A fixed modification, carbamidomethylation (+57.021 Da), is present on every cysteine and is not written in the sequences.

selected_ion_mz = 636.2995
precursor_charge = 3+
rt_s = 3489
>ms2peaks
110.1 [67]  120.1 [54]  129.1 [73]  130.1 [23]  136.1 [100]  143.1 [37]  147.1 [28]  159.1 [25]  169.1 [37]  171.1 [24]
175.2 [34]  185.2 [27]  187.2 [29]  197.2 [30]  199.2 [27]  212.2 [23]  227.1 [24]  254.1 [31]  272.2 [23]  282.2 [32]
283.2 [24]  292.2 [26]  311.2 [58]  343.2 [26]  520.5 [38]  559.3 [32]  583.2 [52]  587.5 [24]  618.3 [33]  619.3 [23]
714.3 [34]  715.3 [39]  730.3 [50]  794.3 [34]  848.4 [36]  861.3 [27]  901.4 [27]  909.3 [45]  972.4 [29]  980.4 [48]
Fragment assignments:
m/z 147.1: y1 +K
m/z 583.2: y6
m/z 292.2: y6(2+)
m/z 730.3: y7 +F
m/z 861.3: y8 +M
m/z 343.2: b3 +VKD
m/z 129.1: y1-H2O
m/z 110.1: H immonium
m/z 120.1: F immonium
m/z 136.1: Y immonium
Putative peptide: VKDETFYYMFGGNHAK
Chance of being right: 90%
Alternatives: none
PTMs: none
Chemical formula: C88H123N21O25S
Intensity explained: 35%
Bonds covered: 5 of 15
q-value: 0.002
Source protein: ribonuclease H (SPN3US_0207, G5DEV0)
Protein positions: 250-265

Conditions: Biological source: Salmonella phage SPN3US. Conditions of this sample: material: cells; medium: M9CA medium with glucose. The digesting enzyme was trypsin. Mass spectrometer used: Orbitrap Fusion Lumos. Low-resolution MS/MS; allow 0.5 m/z on fragment masses.